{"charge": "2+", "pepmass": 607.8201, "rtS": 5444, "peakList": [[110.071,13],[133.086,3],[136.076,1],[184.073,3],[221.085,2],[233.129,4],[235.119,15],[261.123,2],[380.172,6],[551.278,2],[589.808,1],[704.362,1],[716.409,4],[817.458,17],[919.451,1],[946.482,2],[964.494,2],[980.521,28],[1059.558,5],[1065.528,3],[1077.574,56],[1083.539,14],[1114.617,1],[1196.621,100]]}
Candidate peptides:
1. HPYTWRIEL: 99%
Formula: C58H83N15O14; Monoisotopic mass: 1213.6244 Da; Explained intensity: 59%; Bonds covered: 5 of 8; Species: Homo sapiens; Order taken from the database: W5-E8
Fragment assignments:
110.071: imm. H
136.076: imm. Y
233.129: int(PY-CO)
235.119: b2
261.123: int(PY)
380.172: b3-H2O
716.409: y5
817.458: y6
980.521: y7
1059.558: y8-H2O
1065.528: b8-H2O
1077.574: y8
1083.539: b8

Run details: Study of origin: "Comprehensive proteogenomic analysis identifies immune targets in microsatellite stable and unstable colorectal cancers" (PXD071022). Derived from Homo sapiens. The sample: material: primary tumor tissue (rectum); clinical group: rectum adenocarcinoma; extract: HLA class I peptides (W6/32 immunoprecipitation). Protease: none. Instrument = Orbitrap Ascend.